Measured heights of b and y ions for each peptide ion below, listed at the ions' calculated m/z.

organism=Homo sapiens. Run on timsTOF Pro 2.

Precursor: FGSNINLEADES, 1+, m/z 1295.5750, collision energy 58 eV
m=406.172 i=18 <b4>
m=519.256 i=34 <b5>
m=550.199 i=9 <y5>
m=633.299 i=32 <b6>
m=663.283 i=33 <y6>
m=746.383 i=100 <b7>
m=777.326 i=49 <y7>
m=875.426 i=46 <b8>
m=890.410 i=26 <y8>
m=946.463 i=64 <b9>
m=1004.453 i=22 <y9>
m=1061.490 i=20 <b10>
m=1091.485 i=20 <y10>
m=1148.507 i=46 <y11>
m=1190.532 i=54 <b11>

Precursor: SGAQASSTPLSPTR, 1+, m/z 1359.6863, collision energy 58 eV
m=460.251 i=100 <y4>
m=502.226 i=50 <b6>
m=670.388 i=71 <y6>
m=900.442 i=19 <b10>
m=987.474 i=19 <b11>

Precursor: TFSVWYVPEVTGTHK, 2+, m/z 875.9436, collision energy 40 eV
m=249.123 i=20 <b2>
m=284.172 i=9 <y2>
m=336.155 i=31 <b3>
m=385.219 i=18 <y3>
m=435.224 i=14 <b4>
m=442.241 i=14 <y4>
m=543.289 i=17 <y5>
m=621.303 i=47 <b5>
m=642.357 i=21 <y6>
m=771.400 i=12 <y7>
m=784.366 i=22 <b6>
m=868.452 i=100 <y8>
m=883.435 i=12 <b7>
m=967.521 i=40 <y9>
m=1130.584 i=35 <y10>
m=1316.663 i=43 <y11>
m=1415.732 i=16 <y12>
m=1502.764 i=7 <y13>
m=1649.832 i=3 <y14>

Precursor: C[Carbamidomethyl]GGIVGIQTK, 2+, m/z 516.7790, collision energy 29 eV
m=275.081 i=96 <b3>
m=376.219 i=100 <y3>
m=546.325 i=42 <y5>
m=645.393 i=62 <y6>
m=758.477 i=14 <y7>
m=815.499 i=16 <y8>
m=872.520 i=14 <y9>

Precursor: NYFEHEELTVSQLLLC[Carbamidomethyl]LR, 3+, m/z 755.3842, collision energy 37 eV
m=278.114 i=13 <b2>
m=288.203 i=25 <y2>
m=448.234 i=21 <y3>
m=458.276 i=12 <y7++>
m=475.188 i=37 <b7++>
m=531.730 i=33 <b8++>
m=554.225 i=5 <b4>
m=561.318 i=35 <y4>
m=582.254 i=46 <b9++>
m=631.788 i=24 <b10++>
m=674.402 i=100 <y5>
m=675.304 i=34 <b11++>
m=691.283 i=22 <b5>
m=739.333 i=6 <b12++>
m=787.486 i=64 <y6>
m=820.326 i=25 <b6>
m=915.544 i=63 <y7>
m=949.369 i=21 <b7>
m=994.020 i=21 <y16++>
m=1002.576 i=29 <y8>
m=1062.453 i=27 <b8>
m=1163.500 i=38 <b9>
m=1262.569 i=12 <b10>

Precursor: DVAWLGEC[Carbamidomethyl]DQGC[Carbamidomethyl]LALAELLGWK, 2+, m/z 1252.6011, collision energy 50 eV
m=286.140 i=23 <b3>
m=390.214 i=100 <y3>
m=472.219 i=44 <b4>
m=503.298 i=53 <y4>
m=585.303 i=25 <b5>
m=616.382 i=29 <y5>
m=745.424 i=11 <y6>
m=771.367 i=24 <b7>
m=816.461 i=40 <y7>
m=929.545 i=49 <y8>
m=931.398 i=11 <b8>
m=1330.719 i=31 <y12>
m=1504.620 i=23 <b13>